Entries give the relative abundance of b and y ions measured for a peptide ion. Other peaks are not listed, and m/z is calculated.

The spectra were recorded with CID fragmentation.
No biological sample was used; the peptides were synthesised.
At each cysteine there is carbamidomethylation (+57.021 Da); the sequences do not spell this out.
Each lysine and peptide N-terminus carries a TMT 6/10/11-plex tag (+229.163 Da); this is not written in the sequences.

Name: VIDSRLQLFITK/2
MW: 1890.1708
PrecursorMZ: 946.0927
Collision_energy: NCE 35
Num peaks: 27
329.239 4 b1
376.276 15 y1
442.323 4 b2
477.323 16 y2
557.350 24 b3
590.407 7 y3
644.382 2 b4
651.393 3 b9(2+)
667.922 100 y9(2+)
707.935 5 b10(2+)
725.435 5 y10(2+)
737.476 9 y4
758.458 3 b11(2+)
781.977 5 y11(2+)
800.483 4 b5
850.560 13 y5
913.567 74 b6
978.619 3 y6
1041.625 3 b7
1091.703 4 y7
1154.709 4 b8
1301.778 6 b9
1334.836 28 y9
1414.862 11 b10
1449.863 4 y10
1515.910 7 b11
1562.947 6 y11

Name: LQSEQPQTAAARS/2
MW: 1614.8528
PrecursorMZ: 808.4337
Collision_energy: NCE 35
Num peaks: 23
333.188 2 y3
343.254 26 b1
404.225 7 y4
471.313 33 b2
475.262 6 y5
558.345 16 b3
576.310 7 y6
637.310 1 y12(2+)
687.387 64 b4
704.369 25 y7
755.912 100 b12(2+)
801.421 37 y8
815.446 60 b5
912.499 19 b6
929.480 42 y9
1040.557 16 b7
1058.522 16 y10
1141.605 9 b8
1145.555 36 y11
1212.642 9 b9
1273.613 27 y12
1283.679 7 b10
1354.716 4 b11

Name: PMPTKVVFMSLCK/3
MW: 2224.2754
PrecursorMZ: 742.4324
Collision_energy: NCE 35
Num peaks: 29
268.657 3 y2(2+)
327.223 3 b1
376.276 81 y1
434.235 3 y5(2+)
458.263 22 b2
507.315 31 b5(2+)
507.769 3 y6(2+)
536.306 53 y2
555.316 7 b3
556.849 56 b6(2+)
606.383 100 b7(2+)
649.390 20 y3
656.364 7 b4
679.917 83 b8(2+)
736.422 47 y4
745.437 5 b9(2+)
785.467 5 y9(2+)
788.953 36 b10(2+)
835.991 27 y10(2+)
845.495 25 b11(2+)
867.463 37 y5
884.517 54 y11(2+)
925.511 19 b12(2+)
950.037 12 y12(2+)
1013.622 5 b5
1014.531 42 y6
1113.600 14 y7
1211.759 5 b7
1212.668 8 y8

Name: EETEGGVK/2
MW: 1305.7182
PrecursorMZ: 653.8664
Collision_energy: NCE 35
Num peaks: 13
359.213 26 b1
376.276 36 y1
474.764 2 y7(2+)
475.344 8 y2
488.255 71 b2
532.366 9 y3
589.303 100 b3
718.430 62 y5
775.367 12 b5
819.477 45 y6
832.389 18 b6
931.457 29 b7
948.520 28 y7

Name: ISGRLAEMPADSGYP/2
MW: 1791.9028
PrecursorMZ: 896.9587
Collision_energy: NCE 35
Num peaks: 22
343.254 1 b1
430.286 1 b2
478.790 2 b7(2+)
544.310 2 b8(2+)
592.837 2 b9(2+)
628.355 3 b10(2+)
685.869 73 b11(2+)
706.304 3 y7
725.835 1 y14(2+)
729.385 5 b12(2+)
756.493 1 b5
757.895 24 b13(2+)
827.530 3 b6
837.345 3 y8
839.427 100 b14(2+)
956.573 7 b7
1087.613 10 b8
1255.703 1 b10
1370.730 1 b11
1450.663 2 y14
1514.783 2 b13
1677.847 1 b14

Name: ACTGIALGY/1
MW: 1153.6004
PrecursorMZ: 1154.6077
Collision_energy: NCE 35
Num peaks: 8
461.238 7 b2
562.286 9 b3
619.307 30 b4
732.391 59 b5
803.428 92 b6
854.408 2 y8
916.512 100 b7
973.534 44 b8

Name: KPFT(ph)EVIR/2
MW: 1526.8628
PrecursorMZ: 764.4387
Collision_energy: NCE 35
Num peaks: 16
288.203 9 y2
349.168 2 y5(2+)
387.271 19 y3
516.314 59 y4
587.428 100 b1
620.841 6 b6(2+)
677.383 6 b7(2+)
684.481 6 b2
697.328 7 y5
831.549 4 b3
844.396 19 y6
941.449 72 y7
1012.563 1 b4
1141.606 6 b5
1240.674 13 b6
1353.758 12 b7

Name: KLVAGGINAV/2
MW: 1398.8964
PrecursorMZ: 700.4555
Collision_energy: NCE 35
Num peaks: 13
303.166 1 y3
464.323 4 b5(2+)
492.834 20 b6(2+)
549.376 30 b7(2+)
587.428 7 b1
601.330 3 y7
606.397 100 b8(2+)
641.916 85 b9(2+)
799.581 8 b3
870.618 7 b4
927.639 3 b5
984.661 5 b6
1097.745 8 b7

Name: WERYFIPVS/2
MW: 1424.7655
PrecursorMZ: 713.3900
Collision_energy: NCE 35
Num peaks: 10
302.171 15 y3
506.266 33 b5(2+)
545.292 7 b2
562.808 59 b6(2+)
611.335 85 b7(2+)
660.869 100 b8(2+)
881.488 7 y7
1010.531 7 y8
1011.525 11 b5
1124.609 63 b6

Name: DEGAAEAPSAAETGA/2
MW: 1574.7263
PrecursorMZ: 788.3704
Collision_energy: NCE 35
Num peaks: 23
248.124 3 y3
345.197 3 b1
377.167 3 y4
448.204 5 y5
474.240 2 b2
519.241 2 y6
531.261 2 b3
602.298 10 b4
606.273 4 y7
673.335 15 b5
703.326 76 y8
774.363 36 y9
802.378 49 b6
873.415 100 b7
903.405 8 y10
970.468 2 b8
974.443 6 y11
1057.500 5 b9
1102.501 2 y13
1128.537 19 b10
1199.574 13 b11
1231.544 1 y14
1328.617 11 b12

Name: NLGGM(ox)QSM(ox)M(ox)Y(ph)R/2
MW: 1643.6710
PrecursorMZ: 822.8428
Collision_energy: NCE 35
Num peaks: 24
344.213 68 b1
400.129 2 y5(2+)
418.149 14 y2
457.297 76 b2
464.159 3 y6(2+)
514.319 39 b3
537.676 2 y7(2+)
565.184 21 y3
566.187 4 y8(2+)
571.340 25 b4
651.240 4 y10(2+)
712.219 23 y4
718.376 100 b5
799.251 55 y5
846.434 49 b6
927.310 4 y6
933.466 24 b7
1074.345 11 y7
1080.502 15 b8
1131.367 26 y8
1188.388 48 y9
1227.537 6 b9
1301.472 29 y10
1470.567 12 b10

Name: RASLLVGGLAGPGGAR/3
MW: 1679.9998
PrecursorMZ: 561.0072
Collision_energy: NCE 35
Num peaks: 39
175.119 6 y1
229.158 14 b2(2+)
257.640 8 y6(2+)
272.674 4 b3(2+)
293.159 4 y7(2+)
303.178 2 y3
329.216 10 b4(2+)
349.701 4 y8(2+)
360.199 8 y4
378.212 2 y9(2+)
386.271 46 b1
435.292 44 b6(2+)
456.257 6 y11(2+)
457.308 30 b2
463.803 22 b7(2+)
492.314 64 b8(2+)
512.799 28 y12(2+)
514.273 88 y6
544.340 96 b3
548.856 86 b9(2+)
569.341 6 y13(2+)
584.374 100 b10(2+)
585.310 58 y7
612.885 46 b11(2+)
648.375 16 y15(2+)
657.424 26 b4
661.411 42 b12(2+)
689.922 36 b13(2+)
698.394 18 y8
718.433 22 b14(2+)
753.951 20 b15(2+)
755.416 20 y9
770.509 14 b5
812.437 32 y10
869.577 8 b6
911.506 6 y11
926.598 2 b7
983.620 12 b8
1024.590 4 y12

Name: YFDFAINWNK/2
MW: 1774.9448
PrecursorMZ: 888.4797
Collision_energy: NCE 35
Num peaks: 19
376.276 12 y1
393.234 12 b1
490.319 14 y2
540.302 9 b2
618.832 1 y8(2+)
655.329 100 b3
676.398 24 y3
790.441 34 y4
802.397 22 b4
873.434 29 b5
903.525 14 y5
974.562 17 y6
986.518 23 b6
1100.561 15 b7
1121.630 73 y7
1236.657 11 y8
1286.641 6 b8
1383.726 14 y9
1400.684 7 b9